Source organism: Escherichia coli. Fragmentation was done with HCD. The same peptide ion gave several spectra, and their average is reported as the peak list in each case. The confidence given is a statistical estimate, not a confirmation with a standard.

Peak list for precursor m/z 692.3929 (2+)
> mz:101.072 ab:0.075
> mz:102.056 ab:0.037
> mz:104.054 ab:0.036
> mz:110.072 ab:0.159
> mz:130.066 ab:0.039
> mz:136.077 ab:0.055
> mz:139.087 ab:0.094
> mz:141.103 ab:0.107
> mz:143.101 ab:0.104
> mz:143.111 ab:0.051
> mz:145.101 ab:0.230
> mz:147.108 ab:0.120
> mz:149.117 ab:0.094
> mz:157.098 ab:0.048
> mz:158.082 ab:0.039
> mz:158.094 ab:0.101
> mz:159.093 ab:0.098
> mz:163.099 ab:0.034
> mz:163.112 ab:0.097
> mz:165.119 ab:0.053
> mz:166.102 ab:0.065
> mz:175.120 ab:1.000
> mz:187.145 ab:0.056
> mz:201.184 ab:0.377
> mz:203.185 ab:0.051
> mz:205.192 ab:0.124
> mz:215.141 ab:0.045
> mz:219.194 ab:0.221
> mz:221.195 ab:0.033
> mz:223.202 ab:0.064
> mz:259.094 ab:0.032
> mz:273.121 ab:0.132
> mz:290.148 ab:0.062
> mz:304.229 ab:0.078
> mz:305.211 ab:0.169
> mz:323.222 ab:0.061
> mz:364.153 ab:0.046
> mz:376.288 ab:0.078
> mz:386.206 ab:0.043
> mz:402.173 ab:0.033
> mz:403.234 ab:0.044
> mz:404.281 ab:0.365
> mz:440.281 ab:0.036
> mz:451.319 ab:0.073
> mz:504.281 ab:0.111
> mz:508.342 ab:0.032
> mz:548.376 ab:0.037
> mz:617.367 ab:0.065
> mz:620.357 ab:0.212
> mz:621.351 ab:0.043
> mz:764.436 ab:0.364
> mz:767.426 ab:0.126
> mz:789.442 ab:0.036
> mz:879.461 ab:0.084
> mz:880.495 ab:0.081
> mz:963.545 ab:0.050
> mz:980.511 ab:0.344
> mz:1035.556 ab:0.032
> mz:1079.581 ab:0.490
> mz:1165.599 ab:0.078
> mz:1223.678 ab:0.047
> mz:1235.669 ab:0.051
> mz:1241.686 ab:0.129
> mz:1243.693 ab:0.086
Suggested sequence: (itraq8)-VTDFLTIDR
Est. probability: 0.99
PTMs: an iTRAQ 8-plex tag on the N-terminus
Molecular formula: C55[13C]7H102N15[15N]O19
Calculated mass: 1382.7712 Da
Source protein: Ureidoglycolate lyase (allA, P77731)
Position in protein: 133-141
Species: Escherichia coli
Assignments: 175.120 is y1+, 290.148 is y2+, 403.234 is y3+, 504.281 is y4+, 617.367 is y5+, 764.436 is y6+, 879.461 is y7+, 980.511 is y8+, 404.281 is b1+, 620.357 is b3+, 767.426 is b4+, 158.094 is y1-NH3+, 273.121 is y2-NH3+, 386.206 is y3-NH3+, 963.545 is b6-H2O+, 376.288 is a1+, 187.145 is internal-LT-CO, 215.141 is internal-LT, 364.153 is internal-TDF, 305.211 is cleaved tag, 621.351 is b3+ M+1